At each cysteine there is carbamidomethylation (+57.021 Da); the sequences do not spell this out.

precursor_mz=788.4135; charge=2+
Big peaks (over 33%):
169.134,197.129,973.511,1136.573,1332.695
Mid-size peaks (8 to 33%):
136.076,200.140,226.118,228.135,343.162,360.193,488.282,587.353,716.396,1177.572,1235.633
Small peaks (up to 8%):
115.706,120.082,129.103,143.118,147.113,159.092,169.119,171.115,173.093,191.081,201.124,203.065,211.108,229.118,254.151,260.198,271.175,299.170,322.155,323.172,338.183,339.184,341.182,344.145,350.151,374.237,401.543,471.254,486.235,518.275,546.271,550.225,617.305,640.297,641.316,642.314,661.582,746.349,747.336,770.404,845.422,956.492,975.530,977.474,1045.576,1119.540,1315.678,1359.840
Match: GSVPVYWAEVNNLK
P(correct): 0.99
Other contenders: -
Calculated mass: 1574.8093 Da
Error: +2.0 ppm
Intensity explained: 87%
Backbone bonds with an ion: 10 of 13
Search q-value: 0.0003
Observed mass: 1574.812 Da
Stretches of unproven order: G1-V3, W7-A8
Peak labels: 147.113 y1, 260.198 y2, 374.237 y3, 488.282 y4, 587.353 y5, 716.396 y6, 973.511 y8, 1136.573 y9, 1235.633 y10, 1332.695 y11, 341.182 b4, 129.103 y1-H2O, 471.254 y4-NH3, 770.404 y7-NH3, 956.492 y8-NH3, 1119.540 y9-NH3, 1315.678 y11-NH3, 226.118 b3-H2O, 323.172 b4-H2O, 169.134 int(VP-CO), 197.129 int(VP), 200.140 int(NL-CO), 201.124 int(EV-CO), 211.108 int(EV-H2O), 228.135 int(NL), 229.118 int(EV), 322.155 int(YW-CO), 343.162 int(EVN), 350.151 int(YW), 360.193 int(PVY), 486.235 int(WAEV), 546.271 int(PVYW), 617.305 int(PVYWA), 746.349 int(PVYWAE), 136.076 imm. Y, 159.092 imm. W

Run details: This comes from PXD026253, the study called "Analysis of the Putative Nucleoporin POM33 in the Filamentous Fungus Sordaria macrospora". The sample derives from Sordaria macrospora. Conditions of this sample: material: mycelium; medium: biomalt maize medium (BMM), liquid; time: 3 days growth; extract: anti-TagRFP-T pulldown, in-gel tryptic digest. Proteins were proteolysed with trypsin. The experiment used Q Exactive HF as its mass spectrometer. These are deconvoluted peaks, so an ion of higher charge, the precursor included, can appear at its 1+ m/z.